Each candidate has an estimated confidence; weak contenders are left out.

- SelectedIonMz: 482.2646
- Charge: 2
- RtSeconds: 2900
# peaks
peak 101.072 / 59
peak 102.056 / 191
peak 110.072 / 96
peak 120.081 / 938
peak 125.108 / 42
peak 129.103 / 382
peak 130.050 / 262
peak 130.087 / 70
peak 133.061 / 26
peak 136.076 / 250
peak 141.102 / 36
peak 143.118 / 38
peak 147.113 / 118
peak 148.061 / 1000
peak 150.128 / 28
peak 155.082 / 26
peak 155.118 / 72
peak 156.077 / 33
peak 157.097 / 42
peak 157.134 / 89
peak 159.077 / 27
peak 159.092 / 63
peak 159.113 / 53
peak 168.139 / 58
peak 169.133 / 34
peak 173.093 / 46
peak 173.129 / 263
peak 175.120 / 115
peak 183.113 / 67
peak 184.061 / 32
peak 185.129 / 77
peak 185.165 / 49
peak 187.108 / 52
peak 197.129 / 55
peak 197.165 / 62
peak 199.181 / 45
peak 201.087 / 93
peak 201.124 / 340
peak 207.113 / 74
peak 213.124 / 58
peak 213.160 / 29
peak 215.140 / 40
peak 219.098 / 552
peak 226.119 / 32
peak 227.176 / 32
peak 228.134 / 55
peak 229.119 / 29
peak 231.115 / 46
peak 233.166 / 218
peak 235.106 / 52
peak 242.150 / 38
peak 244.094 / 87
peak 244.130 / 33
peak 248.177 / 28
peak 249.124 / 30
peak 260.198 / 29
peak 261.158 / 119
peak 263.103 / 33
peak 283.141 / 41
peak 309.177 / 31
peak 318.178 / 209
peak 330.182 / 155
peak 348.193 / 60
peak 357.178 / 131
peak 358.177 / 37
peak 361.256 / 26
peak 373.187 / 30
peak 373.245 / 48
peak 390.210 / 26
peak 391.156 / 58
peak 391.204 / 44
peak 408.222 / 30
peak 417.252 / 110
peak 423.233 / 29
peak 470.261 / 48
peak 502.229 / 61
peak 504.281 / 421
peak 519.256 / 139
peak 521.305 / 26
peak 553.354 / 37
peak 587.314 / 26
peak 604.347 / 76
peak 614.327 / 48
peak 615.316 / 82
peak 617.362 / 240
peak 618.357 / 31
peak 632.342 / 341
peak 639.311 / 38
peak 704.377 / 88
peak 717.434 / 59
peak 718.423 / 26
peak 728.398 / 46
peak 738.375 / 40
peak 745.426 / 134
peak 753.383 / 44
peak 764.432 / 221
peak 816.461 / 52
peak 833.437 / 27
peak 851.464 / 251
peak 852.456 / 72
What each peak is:
148.061	y1 +E
219.098	y2 +A
519.256	b4
632.342	b5 +L
745.426	b6 +L
816.461	b7 +A
130.050	y1-H2O
201.087	y2-H2O
373.187	b3-H2O
502.229	b4-NH3
614.327	b5-H2O
615.316	b5-NH3
728.398	b6-NH3
248.177	a2
604.347	a5
717.434	a6
357.178	int. DQL
470.261	int. DQLL
101.072	immonium Q
102.056	immonium E
120.081	immonium F
Best hit: KFDQLLAE - very strong
Elemental formula: C44H70N10O14
Error: +7.6 ppm
Bond coverage: 4 of 7
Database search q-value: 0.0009
Peptide ends: one end was not made by the enzyme
Stretches of unproven order: K1-Q4

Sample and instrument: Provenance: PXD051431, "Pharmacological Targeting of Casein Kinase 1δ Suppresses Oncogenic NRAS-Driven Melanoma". Organism: Homo sapiens. Sample conditions: strain: SK-MEL-103; material: cells; treatment: bait: FLAG-S-NRAS Q61R; extract: tandem affinity purification (anti-FLAG then S-protein). The protein sample was treated with trypsin for digestion. Fragmentation was carried out by HCD, with Q Exactive as the instrument.